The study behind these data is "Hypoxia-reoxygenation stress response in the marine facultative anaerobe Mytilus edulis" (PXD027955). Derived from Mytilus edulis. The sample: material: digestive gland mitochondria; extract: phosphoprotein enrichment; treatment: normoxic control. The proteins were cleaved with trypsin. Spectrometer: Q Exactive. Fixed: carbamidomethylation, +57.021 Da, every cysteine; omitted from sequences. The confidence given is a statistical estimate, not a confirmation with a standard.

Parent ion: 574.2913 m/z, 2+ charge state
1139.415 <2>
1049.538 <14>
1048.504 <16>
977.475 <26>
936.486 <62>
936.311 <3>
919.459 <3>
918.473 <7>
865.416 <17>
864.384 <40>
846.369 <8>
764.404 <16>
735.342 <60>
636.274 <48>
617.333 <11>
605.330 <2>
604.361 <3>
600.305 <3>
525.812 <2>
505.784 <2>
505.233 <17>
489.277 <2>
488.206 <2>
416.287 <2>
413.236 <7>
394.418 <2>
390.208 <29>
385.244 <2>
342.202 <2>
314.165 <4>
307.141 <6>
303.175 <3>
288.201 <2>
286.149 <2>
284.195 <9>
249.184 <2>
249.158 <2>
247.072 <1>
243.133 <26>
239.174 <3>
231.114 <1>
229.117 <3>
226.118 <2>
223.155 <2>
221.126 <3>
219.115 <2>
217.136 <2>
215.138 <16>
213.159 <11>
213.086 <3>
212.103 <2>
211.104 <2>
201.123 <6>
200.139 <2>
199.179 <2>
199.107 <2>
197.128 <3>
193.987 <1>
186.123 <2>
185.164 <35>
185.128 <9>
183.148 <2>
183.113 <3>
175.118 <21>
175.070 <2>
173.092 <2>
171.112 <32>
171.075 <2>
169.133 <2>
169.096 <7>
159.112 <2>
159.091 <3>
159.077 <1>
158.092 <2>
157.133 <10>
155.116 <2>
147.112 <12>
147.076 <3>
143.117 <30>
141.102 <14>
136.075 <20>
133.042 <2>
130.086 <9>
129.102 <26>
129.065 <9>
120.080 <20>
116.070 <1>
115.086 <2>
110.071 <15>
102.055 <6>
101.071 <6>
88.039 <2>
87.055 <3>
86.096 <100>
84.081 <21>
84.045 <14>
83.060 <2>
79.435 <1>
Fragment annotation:
mz,ion
175.12,y_1
303.18,y_2
390.21,y_3
505.23,y_4
636.27,y_5
735.34,y_6
864.38,y_7
977.48,y_8
1048.50,y_9
171.11,b_2
284.20,b_3
413.24,b_4
158.09,y_1-NH3
286.15,y_2-NH3
488.21,y_4-NH3
846.37,y_7-H2O
143.12,a_2
385.24,a_4
157.13,int AL-CO
185.13,int AL
201.12,int EV-CO
215.14,int LE-CO
229.12,int EV
231.11,int VM
243.13,int LE
247.07,int MD
342.20,int LEV
84.05,E-H2O immonium
86.10,L/I immonium
88.04,D immonium
101.07,Q immonium
102.06,E immonium
Plausible peptides:
* VALEVMDSQR	0.99
Modified residues: none | Chemical formula: C47H82N14O17S | Precursor mass error: -2.0 ppm | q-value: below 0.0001 | Protein match: Adenylate cyclase type 9 (MEDL_18127, A0A8S3RER8) | Order not shown by the fragments: none